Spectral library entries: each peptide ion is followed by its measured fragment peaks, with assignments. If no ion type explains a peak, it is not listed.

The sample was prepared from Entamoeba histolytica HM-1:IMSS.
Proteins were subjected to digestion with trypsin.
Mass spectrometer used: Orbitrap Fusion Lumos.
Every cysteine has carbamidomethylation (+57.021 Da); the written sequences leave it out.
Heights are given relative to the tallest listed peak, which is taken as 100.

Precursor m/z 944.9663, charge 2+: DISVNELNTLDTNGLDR
m/z 159.11 I 12.3 int(SV-CO)
m/z 175.12 I 29.2 y1
m/z 187.11 I 9.6 int(SV)
m/z 201.12 I 63.8 a2
m/z 214.12 I 7.4 int(VN)
m/z 216.10 I 6.2 int(NT)
m/z 226.08 I 5.4 int(NE-H2O)
m/z 229.12 I 39.3 b2
m/z 244.09 I 24.1 int(NE)
m/z 290.15 I 8.5 y2
m/z 298.14 I 70.3 b3-H2O
m/z 301.15 I 11.5 int(SVN)
m/z 316.15 I 37.3 b3
m/z 339.17 I 3.5 int(NEL-H2O)
m/z 343.16 I 6.0 int(VNE)
m/z 357.18 I 11.7 int(NEL)
m/z 397.21 I 23.6 b4-H2O
m/z 403.23 I 2.4 y3
m/z 415.22 I 3.0 b4
m/z 430.19 I 14.6 int(SVNE)
m/z 460.25 I 13.2 y4
m/z 512.24 I 4.9 b5-NH3
m/z 574.29 I 14.0 y5
m/z 607.31 I 8.6 y11-H2O 2+
m/z 640.30 I 7.3 b6-H2O
m/z 641.28 I 5.1 b6-NH3
m/z 658.30 I 18.0 b6
m/z 675.34 I 55.7 y6
m/z 729.35 I 3.4 y13-NH3 2+
m/z 753.38 I 3.7 b7-H2O
m/z 771.38 I 3.6 b7
m/z 773.34 I 3.3 y7-NH3
m/z 790.37 I 54.6 y7
m/z 903.45 I 35.5 y8
m/z 986.48 I 7.0 b9
m/z 1004.50 I 49.2 y9
m/z 1100.53 I 12.4 y10-H2O
m/z 1101.52 I 25.3 y10-NH3
m/z 1118.54 I 100.0 y10
m/z 1213.62 I 4.6 y11-H2O
m/z 1231.63 I 60.9 y11
m/z 1342.66 I 5.7 y12-H2O
m/z 1360.67 I 29.5 y12
m/z 1456.70 I 7.3 y13-H2O
m/z 1457.69 I 18.6 y13-NH3
m/z 1474.71 I 74.9 y13
m/z 1573.78 I 9.0 y14
m/z 1643.79 I 2.8 y15-NH3
m/z 1660.82 I 11.5 y15
How sure: 0.99

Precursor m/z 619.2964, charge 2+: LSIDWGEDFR
m/z 158.09 I 2.8 y1-NH3
m/z 159.09 I 21.0 immonium W
m/z 173.13 I 51.0 a2
m/z 175.12 I 15.2 y1
m/z 183.11 I 9.8 b2-H2O
m/z 201.12 I 50.9 b2
m/z 229.12 I 9.8 int(ID)
m/z 274.12 I 6.1 int(DW-CO)
m/z 296.20 I 8.9 b3-H2O
m/z 298.14 I 1.7 int(SID-H2O)
m/z 302.11 I 6.3 int(DW)
m/z 305.16 I 3.0 y2-NH3
m/z 316.15 I 12.4 int(SID)
m/z 322.19 I 74.6 y2
m/z 359.14 I 1.9 int(DWG)
m/z 396.67 I 5.1 y6-NH3 2+
m/z 405.18 I 2.1 y6 2+
m/z 411.22 I 1.7 b4-H2O
m/z 415.20 I 2.0 int(IDW)
m/z 420.19 I 2.1 y3-NH3
m/z 429.23 I 8.4 b4
m/z 437.21 I 8.3 y3
m/z 488.18 I 2.3 int(DWGE)
m/z 502.23 I 1.7 int(SIDW)
m/z 566.26 I 6.8 y4
m/z 606.25 I 2.8 y5-NH3
m/z 615.32 I 1.7 b5
m/z 623.28 I 62.2 y5
m/z 792.33 I 2.4 y6-NH3
m/z 809.36 I 88.6 y6
m/z 906.37 I 4.4 y7-H2O
m/z 907.36 I 3.9 y7-NH3
m/z 924.38 I 100.0 y7
m/z 1037.47 I 30.6 y8
m/z 1106.49 I 4.4 y9-H2O
m/z 1124.50 I 41.2 y9
How sure: 0.99

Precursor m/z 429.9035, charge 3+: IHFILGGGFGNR
m/z 158.09 I 6.1 y1-NH3
m/z 172.07 I 6.6 int(GGG)
m/z 175.12 I 20.8 y1
m/z 247.13 I 16.8 y4 2+
m/z 251.15 I 42.1 b2
m/z 275.64 I 3.8 y5 2+
m/z 289.16 I 6.0 y2
m/z 329.16 I 5.2 y3-NH3
m/z 346.18 I 100.0 y3
m/z 380.21 I 4.1 b3-H2O
m/z 398.22 I 81.5 b3
m/z 483.31 I 6.6 a4
m/z 493.25 I 25.0 y4
m/z 511.30 I 27.2 b4
m/z 550.27 I 19.9 y5
m/z 607.29 I 14.2 y6
m/z 624.38 I 3.9 b5
m/z 647.29 I 4.1 y7-NH3
m/z 664.31 I 46.2 y7
How sure: 0.99

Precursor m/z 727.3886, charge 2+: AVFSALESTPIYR
m/z 157.13 I 10.4 int(AL-CO)
m/z 158.09 I 5.3 y1-NH3
m/z 159.08 I 4.9 int(SA)
m/z 171.11 I 38.9 b2
m/z 175.12 I 41.0 y1
m/z 183.15 I 8.7 int(PI-CO)
m/z 185.13 I 11.0 int(AL)
m/z 207.11 I 14.4 int(FS-CO)
m/z 211.14 I 7.0 int(PI)
m/z 215.14 I 8.5 int(LE-CO)
m/z 217.10 I 16.7 int(FS-H2O)
m/z 235.11 I 20.9 int(FS)
m/z 243.13 I 8.8 int(LE)
m/z 272.16 I 6.2 int(SAL)
m/z 288.13 I 29.4 int(FSA-H2O)
m/z 306.15 I 11.0 int(FSA)
m/z 318.18 I 15.6 b3
m/z 321.16 I 5.0 y2-NH3
m/z 338.18 I 7.5 y2
m/z 360.19 I 4.3 y6-NH3 2+
m/z 387.20 I 11.4 b4-H2O
m/z 405.21 I 8.6 b4
m/z 458.24 I 12.1 b5-H2O
m/z 476.25 I 5.3 b5
m/z 531.29 I 11.0 y4-NH3
m/z 548.32 I 34.1 y4
m/z 649.37 I 23.1 y5
m/z 718.38 I 4.3 b7
m/z 736.40 I 70.6 y6
m/z 847.43 I 8.7 y7-H2O
m/z 865.44 I 100.0 y7
m/z 978.52 I 86.6 y8
m/z 1049.56 I 49.9 y9
m/z 1118.59 I 5.5 y10-H2O
m/z 1136.59 I 59.8 y10
m/z 1283.66 I 32.2 y11
How sure: 0.99